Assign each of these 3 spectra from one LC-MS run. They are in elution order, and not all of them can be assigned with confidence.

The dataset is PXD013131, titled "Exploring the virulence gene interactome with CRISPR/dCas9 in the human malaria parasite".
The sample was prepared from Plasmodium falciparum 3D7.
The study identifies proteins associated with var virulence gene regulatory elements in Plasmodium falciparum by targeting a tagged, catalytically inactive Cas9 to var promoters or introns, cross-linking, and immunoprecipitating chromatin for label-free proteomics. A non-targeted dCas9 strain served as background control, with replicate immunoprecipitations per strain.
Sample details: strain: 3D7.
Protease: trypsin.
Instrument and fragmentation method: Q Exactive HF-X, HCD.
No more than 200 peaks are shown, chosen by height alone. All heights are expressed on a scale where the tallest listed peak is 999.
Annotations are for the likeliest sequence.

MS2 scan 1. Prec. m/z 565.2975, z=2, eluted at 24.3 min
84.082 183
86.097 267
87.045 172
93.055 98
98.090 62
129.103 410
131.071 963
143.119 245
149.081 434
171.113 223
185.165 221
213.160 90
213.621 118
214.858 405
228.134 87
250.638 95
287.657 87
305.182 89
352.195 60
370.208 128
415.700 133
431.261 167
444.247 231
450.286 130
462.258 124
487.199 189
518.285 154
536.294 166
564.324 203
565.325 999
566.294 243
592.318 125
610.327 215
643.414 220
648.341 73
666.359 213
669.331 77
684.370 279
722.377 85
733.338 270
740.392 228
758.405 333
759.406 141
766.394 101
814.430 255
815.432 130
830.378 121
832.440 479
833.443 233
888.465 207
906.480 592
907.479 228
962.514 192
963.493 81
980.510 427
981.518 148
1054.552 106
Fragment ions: nothing assigned
Plausible peptides: unassigned

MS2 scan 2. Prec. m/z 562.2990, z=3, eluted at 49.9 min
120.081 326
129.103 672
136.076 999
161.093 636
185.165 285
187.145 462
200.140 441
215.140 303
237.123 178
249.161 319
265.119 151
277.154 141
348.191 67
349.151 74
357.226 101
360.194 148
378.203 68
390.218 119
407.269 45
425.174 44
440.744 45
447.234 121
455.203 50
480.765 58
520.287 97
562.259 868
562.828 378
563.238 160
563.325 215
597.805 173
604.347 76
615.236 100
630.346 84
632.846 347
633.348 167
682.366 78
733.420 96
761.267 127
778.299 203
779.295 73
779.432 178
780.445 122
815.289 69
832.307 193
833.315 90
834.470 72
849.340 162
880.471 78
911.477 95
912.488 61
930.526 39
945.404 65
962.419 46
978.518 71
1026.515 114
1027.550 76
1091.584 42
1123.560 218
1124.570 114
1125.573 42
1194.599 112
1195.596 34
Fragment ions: 129.103 -> y1-H2O, 136.076 -> Imm-Y, 187.145 -> a2, 215.140 -> b2, 348.191 -> YIA internal, 360.194 -> b3-H2O, 378.203 -> b3, 447.234 -> y8-H2O++, 597.805 -> y11++, 911.477 -> y8, 912.488 -> y8 M+1, 1026.515 -> y9, 1123.560 -> y10, 1124.570 -> y10 M+1, 1125.573 -> y10 M+2, 1194.599 -> y11, 1195.596 -> y11 M+1
Plausible peptides:
1. LTYIAPDGSYTLKDK (0.90)
Modified residues: none; Mass error: +1.9 ppm; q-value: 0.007; From protein: V-type proton ATPase catalytic subunit A (vapA, Q76NM6)

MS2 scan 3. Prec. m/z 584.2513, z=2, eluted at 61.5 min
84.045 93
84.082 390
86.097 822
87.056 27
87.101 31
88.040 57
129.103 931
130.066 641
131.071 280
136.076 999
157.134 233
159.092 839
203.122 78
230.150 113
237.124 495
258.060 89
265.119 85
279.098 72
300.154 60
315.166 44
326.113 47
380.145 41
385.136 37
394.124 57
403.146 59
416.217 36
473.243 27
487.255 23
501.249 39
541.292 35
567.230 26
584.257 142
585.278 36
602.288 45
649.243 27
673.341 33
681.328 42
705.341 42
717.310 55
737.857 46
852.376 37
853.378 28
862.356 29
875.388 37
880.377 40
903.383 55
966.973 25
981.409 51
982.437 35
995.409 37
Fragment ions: nothing assigned
Plausible peptides: no confident match